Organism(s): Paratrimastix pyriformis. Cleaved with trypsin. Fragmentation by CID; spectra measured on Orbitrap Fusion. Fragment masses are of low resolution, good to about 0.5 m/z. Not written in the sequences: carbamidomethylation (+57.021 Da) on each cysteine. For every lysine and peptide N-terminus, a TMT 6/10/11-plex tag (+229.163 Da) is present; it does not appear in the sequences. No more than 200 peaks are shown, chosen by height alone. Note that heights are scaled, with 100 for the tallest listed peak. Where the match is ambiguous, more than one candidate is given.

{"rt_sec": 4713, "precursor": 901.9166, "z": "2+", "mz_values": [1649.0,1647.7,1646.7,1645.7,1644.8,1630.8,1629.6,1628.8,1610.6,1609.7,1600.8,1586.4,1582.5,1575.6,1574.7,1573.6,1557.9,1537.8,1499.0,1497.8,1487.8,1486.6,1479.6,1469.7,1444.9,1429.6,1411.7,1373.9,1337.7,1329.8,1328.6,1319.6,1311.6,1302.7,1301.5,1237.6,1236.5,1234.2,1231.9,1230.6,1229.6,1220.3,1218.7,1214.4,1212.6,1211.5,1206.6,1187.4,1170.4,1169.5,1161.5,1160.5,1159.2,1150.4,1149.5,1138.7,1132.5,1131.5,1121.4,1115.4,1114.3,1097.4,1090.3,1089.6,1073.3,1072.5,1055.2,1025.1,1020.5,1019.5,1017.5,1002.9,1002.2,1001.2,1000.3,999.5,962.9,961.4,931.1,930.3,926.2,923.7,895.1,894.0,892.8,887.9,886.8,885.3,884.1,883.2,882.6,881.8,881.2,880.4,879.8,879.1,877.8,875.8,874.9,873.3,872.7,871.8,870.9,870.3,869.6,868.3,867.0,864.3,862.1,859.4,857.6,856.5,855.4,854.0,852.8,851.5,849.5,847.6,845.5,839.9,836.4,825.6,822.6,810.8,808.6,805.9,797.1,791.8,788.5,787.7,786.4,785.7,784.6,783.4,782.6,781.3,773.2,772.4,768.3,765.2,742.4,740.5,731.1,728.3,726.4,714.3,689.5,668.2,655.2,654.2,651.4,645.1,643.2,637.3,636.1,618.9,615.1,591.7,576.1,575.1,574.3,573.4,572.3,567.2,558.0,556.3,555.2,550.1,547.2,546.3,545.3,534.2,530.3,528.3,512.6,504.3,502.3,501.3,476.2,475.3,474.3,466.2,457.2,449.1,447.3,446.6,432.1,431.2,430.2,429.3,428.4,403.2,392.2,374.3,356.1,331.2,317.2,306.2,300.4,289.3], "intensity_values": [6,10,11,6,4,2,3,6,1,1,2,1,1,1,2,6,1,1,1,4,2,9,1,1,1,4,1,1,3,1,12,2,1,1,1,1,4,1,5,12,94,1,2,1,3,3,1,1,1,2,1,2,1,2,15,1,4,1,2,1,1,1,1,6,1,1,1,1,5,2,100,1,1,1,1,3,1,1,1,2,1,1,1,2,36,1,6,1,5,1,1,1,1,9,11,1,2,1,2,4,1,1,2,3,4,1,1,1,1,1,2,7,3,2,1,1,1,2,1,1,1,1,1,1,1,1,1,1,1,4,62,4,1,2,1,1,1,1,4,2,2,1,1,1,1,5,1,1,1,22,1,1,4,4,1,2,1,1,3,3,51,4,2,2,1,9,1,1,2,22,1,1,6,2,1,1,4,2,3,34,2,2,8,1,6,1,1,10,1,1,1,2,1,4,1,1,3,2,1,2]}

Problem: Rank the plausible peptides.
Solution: SGTVPDSFESTCMR [confident]

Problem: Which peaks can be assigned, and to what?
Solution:
| m/z | ion |
|---|---|
| 654.2 | y5 |
| 783.4 | y6 |
| 930.3 | y7 |
| 1017.5 | y8 |
| 1132.5 | y9 |
| 1229.6 | y10 |
| 1328.6 | y11 |
| 1429.6 | y12 |
| 1486.6 | y13 |
| 317.2 | b1 |
| 374.3 | b2 |
| 475.3 | b3 |
| 574.3 | b4 |
| 786.4 | b6 |
| 873.3 | b7 |
| 1020.5 | b8 |
| 1149.5 | b9 |
| 1236.5 | b10 |
| 1337.7 | b11 |
| 1497.8 | b12 |
| 1628.8 | b13 |
| 637.3 | y5-NH3 |
| 999.5 | y8-H2O |
| 1211.5 | y10-H2O |
| 457.2 | b3-H2O |
| 556.3 | b4-H2O |
| 855.4 | b7-H2O |
| 1319.6 | b11-H2O |
| 447.3 | a3 |
| 546.3 | a4 |
| 892.8 | p-H2O^2 |
| 476.2 | b3 13C |
| 575.1 | b4 13C |
| 655.2 | y5 13C |
| 931.1 | y7 13C |
| 1000.3 | y8-H2O 13C |
| 1150.4 | b9 13C |
| 1230.6 | y10 13C |
| 1237.6 | b10 13C |
| 1329.8 | y11 13C |
| 1487.8 | y13 13C |
| 1499.0 | b12 13C |
| 1629.6 | b13 13C |

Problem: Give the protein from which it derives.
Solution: Zinc finger protein ZPR1 (PAPYR_5223, A0ABQ8UQF1), residues 303 to 316.

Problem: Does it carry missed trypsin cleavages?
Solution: No.

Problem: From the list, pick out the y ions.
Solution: y5, y6, y7, y8, y9, y10, y11, y12 and y13.

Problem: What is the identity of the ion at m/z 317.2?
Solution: m/z 317.2 is identified as b1, representing the first residue (S), charge 1+.